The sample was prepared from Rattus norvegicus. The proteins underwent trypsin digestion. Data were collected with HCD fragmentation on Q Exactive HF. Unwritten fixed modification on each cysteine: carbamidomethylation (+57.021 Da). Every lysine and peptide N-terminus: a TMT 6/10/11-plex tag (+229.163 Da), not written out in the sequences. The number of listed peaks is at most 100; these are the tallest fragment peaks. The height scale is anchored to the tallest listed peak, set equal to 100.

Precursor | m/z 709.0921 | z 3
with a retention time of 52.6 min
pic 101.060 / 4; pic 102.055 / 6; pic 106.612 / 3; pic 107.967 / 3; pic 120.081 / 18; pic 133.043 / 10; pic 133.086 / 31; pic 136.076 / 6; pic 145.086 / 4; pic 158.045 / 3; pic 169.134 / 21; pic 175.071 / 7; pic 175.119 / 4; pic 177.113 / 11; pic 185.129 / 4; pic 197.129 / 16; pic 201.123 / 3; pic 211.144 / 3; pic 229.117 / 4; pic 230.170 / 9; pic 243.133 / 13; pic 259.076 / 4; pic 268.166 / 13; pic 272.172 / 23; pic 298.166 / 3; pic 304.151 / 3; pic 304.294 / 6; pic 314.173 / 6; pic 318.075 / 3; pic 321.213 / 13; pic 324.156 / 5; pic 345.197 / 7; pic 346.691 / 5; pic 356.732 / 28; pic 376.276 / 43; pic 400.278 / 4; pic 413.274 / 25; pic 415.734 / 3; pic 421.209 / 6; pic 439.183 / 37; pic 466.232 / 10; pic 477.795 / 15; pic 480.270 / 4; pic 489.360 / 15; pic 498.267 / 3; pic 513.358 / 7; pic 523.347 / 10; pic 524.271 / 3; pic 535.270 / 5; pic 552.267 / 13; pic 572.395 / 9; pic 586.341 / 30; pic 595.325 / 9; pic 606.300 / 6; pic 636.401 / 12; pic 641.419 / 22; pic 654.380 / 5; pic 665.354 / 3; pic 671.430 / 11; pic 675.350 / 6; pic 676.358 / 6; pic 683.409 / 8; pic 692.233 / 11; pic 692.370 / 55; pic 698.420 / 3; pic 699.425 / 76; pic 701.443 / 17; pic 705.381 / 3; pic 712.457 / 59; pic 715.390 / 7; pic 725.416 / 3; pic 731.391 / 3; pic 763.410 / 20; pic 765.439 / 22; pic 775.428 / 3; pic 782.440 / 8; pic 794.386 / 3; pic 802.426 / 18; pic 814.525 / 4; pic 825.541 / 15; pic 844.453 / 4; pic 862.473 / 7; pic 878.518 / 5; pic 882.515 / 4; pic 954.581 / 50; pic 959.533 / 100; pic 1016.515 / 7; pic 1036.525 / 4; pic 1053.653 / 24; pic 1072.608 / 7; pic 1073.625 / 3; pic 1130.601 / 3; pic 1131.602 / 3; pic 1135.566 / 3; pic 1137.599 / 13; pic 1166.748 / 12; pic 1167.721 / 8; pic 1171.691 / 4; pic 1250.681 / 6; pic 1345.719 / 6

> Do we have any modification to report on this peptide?
Nope.

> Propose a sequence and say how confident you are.
AVLQALEVLPVAPPPEPR
Assignment confidence: almost certain, 99%
Other possibilities: n/a

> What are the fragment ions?
imm E	102.055
y1	175.119
tag ion	230.170
int. PVA	268.166
y2	272.172
y5^2+	298.166
int. ALE	314.173
int. PPE	324.156
y6^2+	346.691
b2	400.278
int. PPPE	421.209
y9^2+	480.270
y4	498.267
b3	513.358
y11^2+	586.341
y5	595.325
b4	641.419
y6-NH3	675.350
y6	692.370
b5	712.457
y7	763.410
b6	825.541
y8-H2O	844.453
y8	862.473
b7	954.581
y9	959.533
b8	1053.653
y10	1072.608
b9	1166.748
y11	1171.691

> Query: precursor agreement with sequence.
The calculated m/z equals 709.0909; accordingly, the error equals +1.6 ppm.

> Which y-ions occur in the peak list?
y1, y2, y4, y5, y6, y7, y8, y9, y10 and y11.

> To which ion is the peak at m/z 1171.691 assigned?
What appears at m/z 1171.691 is y11, namely the last 11 residues (VLPVAPPPEPR), charge 1+.

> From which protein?
ATPase family AAA domain-containing protein 2 (Atad2, A0A8I5ZNS1), residues 936 to 953.